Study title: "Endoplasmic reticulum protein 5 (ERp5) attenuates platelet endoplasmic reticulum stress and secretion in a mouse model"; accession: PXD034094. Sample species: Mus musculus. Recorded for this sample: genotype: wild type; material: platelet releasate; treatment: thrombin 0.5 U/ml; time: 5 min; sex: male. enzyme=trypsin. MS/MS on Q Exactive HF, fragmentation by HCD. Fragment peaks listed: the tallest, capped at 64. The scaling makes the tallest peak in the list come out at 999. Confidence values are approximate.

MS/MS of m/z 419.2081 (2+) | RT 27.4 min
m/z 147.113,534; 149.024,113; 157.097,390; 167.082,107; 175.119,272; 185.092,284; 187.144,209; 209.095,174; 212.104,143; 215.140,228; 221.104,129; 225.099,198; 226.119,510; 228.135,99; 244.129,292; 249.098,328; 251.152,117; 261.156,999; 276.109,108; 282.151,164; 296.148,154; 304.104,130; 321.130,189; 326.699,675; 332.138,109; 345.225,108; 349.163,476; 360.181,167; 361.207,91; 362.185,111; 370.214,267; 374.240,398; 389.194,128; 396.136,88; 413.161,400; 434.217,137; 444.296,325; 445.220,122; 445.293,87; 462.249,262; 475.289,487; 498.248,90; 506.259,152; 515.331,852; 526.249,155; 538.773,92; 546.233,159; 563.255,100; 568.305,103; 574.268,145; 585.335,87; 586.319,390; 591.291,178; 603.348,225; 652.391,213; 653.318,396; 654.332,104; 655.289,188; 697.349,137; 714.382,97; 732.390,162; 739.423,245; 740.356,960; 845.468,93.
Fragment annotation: {"a2": 157.097, "b2-H2O": 167.082, "y1": 175.119, "b2": 185.092, "y4": 506.259, "y5": 653.318, "y6": 740.356}
Top candidate: PSFETTR, probability 95%
Modified residues: none; Elemental formula: C36H56N10O13; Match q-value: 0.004; Protein match: Multimerin-1 (Mmrn1, B2RPV6); Protein positions: 185-191; Neutral mass: 836.402 Da; Order taken from the database: E4-T6